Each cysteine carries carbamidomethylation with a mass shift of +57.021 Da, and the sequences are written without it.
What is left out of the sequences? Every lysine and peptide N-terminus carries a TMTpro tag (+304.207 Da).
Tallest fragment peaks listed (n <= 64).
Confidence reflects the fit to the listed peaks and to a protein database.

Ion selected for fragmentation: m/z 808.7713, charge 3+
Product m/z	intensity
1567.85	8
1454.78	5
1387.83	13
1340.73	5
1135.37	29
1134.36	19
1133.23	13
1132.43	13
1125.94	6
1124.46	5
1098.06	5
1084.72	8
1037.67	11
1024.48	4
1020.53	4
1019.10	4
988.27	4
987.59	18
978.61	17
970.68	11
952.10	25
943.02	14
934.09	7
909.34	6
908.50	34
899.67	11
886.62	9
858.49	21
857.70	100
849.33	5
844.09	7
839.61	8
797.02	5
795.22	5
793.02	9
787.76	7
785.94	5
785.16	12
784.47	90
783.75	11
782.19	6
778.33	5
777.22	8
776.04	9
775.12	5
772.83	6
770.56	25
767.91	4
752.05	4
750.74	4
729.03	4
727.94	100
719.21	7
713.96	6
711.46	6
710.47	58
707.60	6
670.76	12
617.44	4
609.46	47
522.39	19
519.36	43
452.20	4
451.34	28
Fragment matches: y1 +K 451.34; y2 +A 522.39; y3 +S 609.46; y4 +T 710.47; y5 +F 857.70; y6 +I 970.68; y7 +N 1084.72; y10 +SSE 1387.83; y11²⁺ +D 752.05; b3 +RGV 617.44; b7 1037.67; b7²⁺ 519.36; b10 +SSE 1340.73; b10²⁺ 670.76; b11 +N 1454.78; b11²⁺ 727.94; b12 +I 1567.85; b12²⁺ 784.47; b14²⁺ +FT 908.50; b15²⁺ +S 952.10; b16²⁺ +A 987.59; y5-H2O 839.61; b7-NH3 1020.53; b14-H2O²⁺ 899.67; b15-H2O²⁺ 943.02; b16-H2O²⁺ 978.61; y1 isotope 452.20; y4 isotope 711.46
Top candidate: RGVFGTDSSENIFTSAK
Certainty: almost certain
Also possible: -
Mods: only the fixed ones
Calculated mass: 2423.2942 Da
Protein: Intraflagellar transport-associated protein (IFTAP, Q86VG3)
Neutral mass: 2423.292 Da

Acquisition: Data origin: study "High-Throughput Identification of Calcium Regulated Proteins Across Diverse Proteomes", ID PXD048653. The sample under study is from Homo sapiens. The sample: strain: HEK293T; material: cell lysate, soluble fraction after heating; treatment: thermal gradient 42-62 °C (PISA); fraction: 2. Cleavage enzyme: trypsin. The fragmentation method was CID, and the measurements were made on Orbitrap Eclipse. MS2 resolution: low (0.5 m/z tolerance).